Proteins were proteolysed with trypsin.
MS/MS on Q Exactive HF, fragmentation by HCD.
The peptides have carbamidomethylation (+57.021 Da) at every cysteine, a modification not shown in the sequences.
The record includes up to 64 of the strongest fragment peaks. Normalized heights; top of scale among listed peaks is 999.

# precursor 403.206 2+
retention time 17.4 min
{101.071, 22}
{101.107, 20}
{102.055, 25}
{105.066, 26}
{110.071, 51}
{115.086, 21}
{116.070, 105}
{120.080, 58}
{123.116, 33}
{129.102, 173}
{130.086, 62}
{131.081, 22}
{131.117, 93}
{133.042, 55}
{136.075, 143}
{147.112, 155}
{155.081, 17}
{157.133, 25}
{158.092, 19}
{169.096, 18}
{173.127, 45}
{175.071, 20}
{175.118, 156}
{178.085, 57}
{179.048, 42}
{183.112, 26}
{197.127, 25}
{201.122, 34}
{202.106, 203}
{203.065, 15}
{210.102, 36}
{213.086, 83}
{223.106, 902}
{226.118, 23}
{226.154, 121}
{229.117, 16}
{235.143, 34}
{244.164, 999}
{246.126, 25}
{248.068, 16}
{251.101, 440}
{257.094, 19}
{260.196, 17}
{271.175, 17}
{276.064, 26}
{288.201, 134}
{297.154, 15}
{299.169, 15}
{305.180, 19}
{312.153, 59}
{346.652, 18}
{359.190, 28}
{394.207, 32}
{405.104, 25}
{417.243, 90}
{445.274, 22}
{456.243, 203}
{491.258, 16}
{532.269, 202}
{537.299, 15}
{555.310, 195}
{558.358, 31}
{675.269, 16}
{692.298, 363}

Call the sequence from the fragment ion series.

A neutral mass of 804.397 Da follows from the precursor at m/z 403.206 with charge 2+.

Take water plus a proton (19.018) as the start and read the y series from the C-terminus:
y1 147.112: +128.094 = K
y2 244.164: +97.052 = P
y3 359.190: +115.026 = D
y4 456.243: +97.053 = P
y5 555.310: +99.067 = V
Last y -> MH+ (whole peptide): 250.09 = a mass that would fit S + Y

Partial sequence: [250.09]VPDPK.

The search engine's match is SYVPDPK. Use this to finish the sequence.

250.09: SY, 250.095 by calculation
Calculated mass 804.402 Da; observed 804.397 Da.

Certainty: almost certain
Fragment ions: {"imm. K": 101.107, "y1-H2O": 129.102, "y1-NH3": 130.086, "imm. Y": 136.075, "y1": 147.112, "int(VP)": 197.127, "int(PD)": 213.086, "a2": 223.106, "y2-H2O": 226.154, "y2": 244.164, "b2": 251.101, "int(VPD)": 312.153, "y3": 359.190, "y4": 456.243, "y5-H2O": 537.299, "y5": 555.310}